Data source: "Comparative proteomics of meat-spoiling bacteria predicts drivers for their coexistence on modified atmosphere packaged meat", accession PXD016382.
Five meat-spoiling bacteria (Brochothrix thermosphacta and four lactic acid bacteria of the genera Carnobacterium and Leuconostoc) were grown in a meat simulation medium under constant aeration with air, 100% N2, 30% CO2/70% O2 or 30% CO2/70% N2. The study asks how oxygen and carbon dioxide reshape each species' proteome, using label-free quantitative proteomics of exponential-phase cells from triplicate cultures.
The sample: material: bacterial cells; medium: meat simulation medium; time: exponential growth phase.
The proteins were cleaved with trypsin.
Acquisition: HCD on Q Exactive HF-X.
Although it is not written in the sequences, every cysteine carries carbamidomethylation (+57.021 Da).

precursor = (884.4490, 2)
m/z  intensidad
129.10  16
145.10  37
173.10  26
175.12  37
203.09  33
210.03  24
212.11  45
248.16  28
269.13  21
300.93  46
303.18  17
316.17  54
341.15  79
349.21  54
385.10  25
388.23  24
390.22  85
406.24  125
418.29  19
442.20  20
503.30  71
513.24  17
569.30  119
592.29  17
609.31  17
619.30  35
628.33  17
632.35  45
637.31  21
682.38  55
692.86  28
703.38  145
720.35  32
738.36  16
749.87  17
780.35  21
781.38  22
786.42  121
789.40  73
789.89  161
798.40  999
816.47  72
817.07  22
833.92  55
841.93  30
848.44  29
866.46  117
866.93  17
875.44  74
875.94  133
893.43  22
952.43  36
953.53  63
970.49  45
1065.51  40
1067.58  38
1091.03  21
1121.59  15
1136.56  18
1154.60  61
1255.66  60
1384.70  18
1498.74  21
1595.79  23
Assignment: TAPNETSNHIAELSQR [99%]
Chemical formula: C72H118N24O28
Theoretical neutral mass: 1766.8547 Da
Matched intensity: 71%
Backbone bonds with an ion: 15 of 15
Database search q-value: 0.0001
Protein match: HD domain-containing protein (BTBSAS_60087, A0A1D2L385)
Species: Brochothrix thermosphacta
Observed mass: 1766.883 Da
Ion assignments:
mz,ion
175.12,y1
303.18,y2
390.22,y3
503.30,y4
632.35,y5
703.38,y6
816.47,y7
953.53,y8
1067.58,y9
1154.60,y10
1255.66,y11
628.33,y11++
1384.70,y12
692.86,y12++
1498.74,y13
749.87,y13++
1595.79,y14
798.40,y14++
833.92,y15++
173.10,b2
513.24,b5
952.43,b9
1065.51,b10
1136.56,b11
569.30,y10-NH3++
789.40,y14-H2O++
789.89,y14-NH3++
145.10,a2
875.44,prec-H2O++
875.94,prec-NH3++
212.11,int PN
341.15,int PNE
442.20,int PNET